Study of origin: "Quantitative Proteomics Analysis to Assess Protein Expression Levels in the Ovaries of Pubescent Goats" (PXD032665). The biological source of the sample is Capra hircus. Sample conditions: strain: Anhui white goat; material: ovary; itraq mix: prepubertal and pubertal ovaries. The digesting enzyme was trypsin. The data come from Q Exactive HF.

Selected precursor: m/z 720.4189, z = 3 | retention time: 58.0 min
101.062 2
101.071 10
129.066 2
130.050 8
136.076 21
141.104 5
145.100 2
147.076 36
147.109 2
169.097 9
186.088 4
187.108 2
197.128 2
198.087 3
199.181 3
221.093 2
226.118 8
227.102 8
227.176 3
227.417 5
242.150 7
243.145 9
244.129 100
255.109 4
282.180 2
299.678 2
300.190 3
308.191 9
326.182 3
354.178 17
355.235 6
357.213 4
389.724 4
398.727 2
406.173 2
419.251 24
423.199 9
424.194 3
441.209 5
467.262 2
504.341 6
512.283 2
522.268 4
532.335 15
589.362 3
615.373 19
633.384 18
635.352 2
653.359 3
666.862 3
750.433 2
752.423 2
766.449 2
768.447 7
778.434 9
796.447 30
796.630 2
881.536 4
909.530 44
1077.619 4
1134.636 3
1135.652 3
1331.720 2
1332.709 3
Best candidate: [+304.2054]-NITYLPAGQSVLLQLPQ, 99%
PTMs: an iTRAQ 8-plex tag on the N-terminus | Calculated monoisotopic mass: 2158.2305 Da | Share of listed intensity explained: 83% | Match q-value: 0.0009 | Neutral mass: 2158.235 Da
Peak labels: 101.071: Imm-Q, 129.066: y1-H2O, 130.050: y1-NH3, 136.076: Imm-Y, 147.076: y1, 169.097: internal-PA, 186.088: internal-GQ, 187.108: internal-SV, 199.181: internal-LL-CO, 226.118: y2-H2O, 227.102: y2-NH3, 227.176: internal-LL, 242.150: internal-LQ, 244.129: y2, 282.180: internal-LPA, 300.190: internal-SVL, 354.178: internal-PAGQ, 355.235: internal-LLQ, 357.213: y3, 419.251: b1, 441.209: internal-PAGQS, 467.262: y4-H2O, 504.341: a2, 532.335: b2, 615.373: b3-H2O, 633.384: b3, 768.447: a4, 778.434: b4-H2O, 796.447: b4, 881.536: a5, 909.530: b5, 1077.619: b7, 1134.636: b8, 1135.652: y11-H2O, 1331.720: b10-H2O, 1332.709: b10-NH3